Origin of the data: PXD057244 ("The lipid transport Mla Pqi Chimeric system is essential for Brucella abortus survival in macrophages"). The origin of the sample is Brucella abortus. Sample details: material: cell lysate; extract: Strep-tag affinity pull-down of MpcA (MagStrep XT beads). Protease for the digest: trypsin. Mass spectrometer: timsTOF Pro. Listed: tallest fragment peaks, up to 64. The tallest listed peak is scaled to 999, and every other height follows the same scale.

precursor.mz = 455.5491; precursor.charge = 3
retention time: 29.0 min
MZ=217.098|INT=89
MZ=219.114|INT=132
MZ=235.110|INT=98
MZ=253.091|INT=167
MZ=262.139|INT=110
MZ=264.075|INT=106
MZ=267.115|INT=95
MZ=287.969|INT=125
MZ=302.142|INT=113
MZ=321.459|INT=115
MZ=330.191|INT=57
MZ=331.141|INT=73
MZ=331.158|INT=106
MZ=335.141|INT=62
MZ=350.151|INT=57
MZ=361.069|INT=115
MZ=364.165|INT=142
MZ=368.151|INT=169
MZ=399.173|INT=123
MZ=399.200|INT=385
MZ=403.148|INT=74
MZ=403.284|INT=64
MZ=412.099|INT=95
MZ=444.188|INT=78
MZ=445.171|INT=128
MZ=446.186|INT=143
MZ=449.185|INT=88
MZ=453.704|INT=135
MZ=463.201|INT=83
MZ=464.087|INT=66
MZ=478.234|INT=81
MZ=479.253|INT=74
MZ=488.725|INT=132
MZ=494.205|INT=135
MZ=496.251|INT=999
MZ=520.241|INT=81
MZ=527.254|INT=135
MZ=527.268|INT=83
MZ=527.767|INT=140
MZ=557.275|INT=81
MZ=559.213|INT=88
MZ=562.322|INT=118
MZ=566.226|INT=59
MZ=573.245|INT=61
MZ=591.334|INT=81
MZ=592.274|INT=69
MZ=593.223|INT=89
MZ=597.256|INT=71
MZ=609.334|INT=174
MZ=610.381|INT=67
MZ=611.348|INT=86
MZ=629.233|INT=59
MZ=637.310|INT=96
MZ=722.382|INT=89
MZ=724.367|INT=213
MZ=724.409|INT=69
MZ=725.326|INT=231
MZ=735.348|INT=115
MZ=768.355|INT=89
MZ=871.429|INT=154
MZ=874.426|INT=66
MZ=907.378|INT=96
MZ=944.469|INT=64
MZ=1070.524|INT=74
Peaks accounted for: 262.139 = y2; 399.200 = y3; 496.251 = y4; 609.334 = y5; 724.367 = y6; 871.429 = y7; 1070.524 = y9; 494.205 = b4; 478.234 = y4-H2O; 527.254 = y9-NH3^2; 592.274 = y10-H2O^2; 267.115 = a2; 331.141 = int MQA
Peptide: YMQAFDIPHDK
Match confidence: 99%
Modified residues: none; Elemental formula: C62H89N15O18S; Calculated monoisotopic mass: 1363.6231 Da; Error: +1.8 ppm; Cleavages seen: 7 of 10; From protein: Hypothetical fatty oxidation complex, beta subunit (BruAb2_0438, Q578S2); Location: 336-346; Organism: Brucella abortus